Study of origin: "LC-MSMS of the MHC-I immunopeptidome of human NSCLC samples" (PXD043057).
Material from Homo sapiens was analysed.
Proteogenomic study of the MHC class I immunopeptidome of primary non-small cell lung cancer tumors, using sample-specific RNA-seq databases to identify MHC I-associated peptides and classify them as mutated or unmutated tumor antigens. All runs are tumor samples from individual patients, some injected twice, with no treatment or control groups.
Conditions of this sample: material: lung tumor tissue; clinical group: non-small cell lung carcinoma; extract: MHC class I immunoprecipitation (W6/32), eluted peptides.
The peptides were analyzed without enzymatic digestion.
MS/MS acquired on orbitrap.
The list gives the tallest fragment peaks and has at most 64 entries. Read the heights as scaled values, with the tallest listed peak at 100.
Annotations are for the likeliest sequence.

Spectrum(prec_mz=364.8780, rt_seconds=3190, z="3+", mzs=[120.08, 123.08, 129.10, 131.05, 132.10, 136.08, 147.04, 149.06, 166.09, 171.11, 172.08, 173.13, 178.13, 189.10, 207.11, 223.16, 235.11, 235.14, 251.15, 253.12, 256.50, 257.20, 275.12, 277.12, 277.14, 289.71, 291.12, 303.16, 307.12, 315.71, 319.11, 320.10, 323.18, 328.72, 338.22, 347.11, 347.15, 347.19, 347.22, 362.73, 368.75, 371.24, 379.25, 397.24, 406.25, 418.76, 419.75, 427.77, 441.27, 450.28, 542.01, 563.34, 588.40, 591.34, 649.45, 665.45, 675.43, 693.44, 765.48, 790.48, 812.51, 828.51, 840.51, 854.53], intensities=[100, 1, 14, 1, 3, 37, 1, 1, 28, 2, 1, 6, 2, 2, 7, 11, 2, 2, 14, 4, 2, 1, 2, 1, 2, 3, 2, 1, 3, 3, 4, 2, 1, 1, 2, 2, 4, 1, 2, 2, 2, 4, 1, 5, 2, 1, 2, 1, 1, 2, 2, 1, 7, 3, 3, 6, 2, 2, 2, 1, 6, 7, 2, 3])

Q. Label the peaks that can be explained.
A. 166.09 (y1), 253.12 (y2), 251.15 (b2), 379.25 (b3), 840.51 (b7), 235.11 (y2-H2O), 588.40 (b5-H2O), 223.16 (a2), 812.51 (a7), 257.20 (KK internal), 120.08 (imm F), 136.08 (imm Y)

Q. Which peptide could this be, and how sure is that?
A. HLKKVYASF (prob. 0.95)

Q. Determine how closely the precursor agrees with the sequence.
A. The deviation from the calculated m/z of 364.8782 is -0.5 ppm.